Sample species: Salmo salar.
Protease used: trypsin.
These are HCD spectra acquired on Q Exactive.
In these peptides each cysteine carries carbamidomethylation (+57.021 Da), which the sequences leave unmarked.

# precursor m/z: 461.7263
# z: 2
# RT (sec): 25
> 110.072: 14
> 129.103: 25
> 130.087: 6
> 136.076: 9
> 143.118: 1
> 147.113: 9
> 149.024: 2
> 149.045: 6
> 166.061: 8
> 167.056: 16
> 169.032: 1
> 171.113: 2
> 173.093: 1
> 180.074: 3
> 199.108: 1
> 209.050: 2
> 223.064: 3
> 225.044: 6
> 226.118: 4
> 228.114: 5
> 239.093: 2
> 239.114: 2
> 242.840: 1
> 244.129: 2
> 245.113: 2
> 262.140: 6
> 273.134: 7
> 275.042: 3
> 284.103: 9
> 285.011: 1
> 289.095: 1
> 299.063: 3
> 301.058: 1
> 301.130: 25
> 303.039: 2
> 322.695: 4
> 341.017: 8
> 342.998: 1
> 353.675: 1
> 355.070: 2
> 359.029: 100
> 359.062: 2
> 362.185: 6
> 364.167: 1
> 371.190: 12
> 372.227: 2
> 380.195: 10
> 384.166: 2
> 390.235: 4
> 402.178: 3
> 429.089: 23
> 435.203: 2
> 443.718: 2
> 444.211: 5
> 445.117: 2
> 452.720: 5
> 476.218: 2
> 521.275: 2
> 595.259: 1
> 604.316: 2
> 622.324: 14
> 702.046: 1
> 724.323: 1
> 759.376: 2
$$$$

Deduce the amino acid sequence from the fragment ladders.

For the precursor at m/z 461.7263 in charge state 2+, the neutral mass is 921.438 Da.

Beginning at water plus a proton (19.018), read the y ions from the C-terminus:
y1 147.113: +128.095 = K
y2 262.140: +115.027 = D
y3 390.235: +128.095 = K
y4 521.275: +131.040 = M
y5 622.324: +101.049 = T
y6 759.376: +137.052 = H
Gap between the last y ion and the whole peptide (MH+): 163.07 = Y

b series from the N-terminal end, starting value H+ (1.007):
b2 301.130: +300.123 = a gap consistent with H + Y, or N + W
b3 402.178: +101.048 = T

The sequence assigned to this spectrum is YHTMKDK, and its computed mass is 921.438 Da.

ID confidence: very high, 99%
Explained peaks:
m/z 110.07: imm(H)
m/z 129.10: y1-H2O
m/z 130.09: y1-NH3
m/z 136.08: imm(Y)
m/z 147.11: y1
m/z 244.13: y2-H2O
m/z 245.11: y2-NH3
m/z 262.14: y2
m/z 273.13: a2
m/z 301.13: b2
m/z 371.19: y6-H2O++
m/z 372.23: y3-H2O
m/z 380.20: y6++
m/z 384.17: b3-H2O
m/z 390.24: y3
m/z 402.18: b3
m/z 452.72: p-H2O++
m/z 476.22: internal-TMKD
m/z 521.28: y4
m/z 604.32: y5-H2O
m/z 622.32: y5
m/z 759.38: y6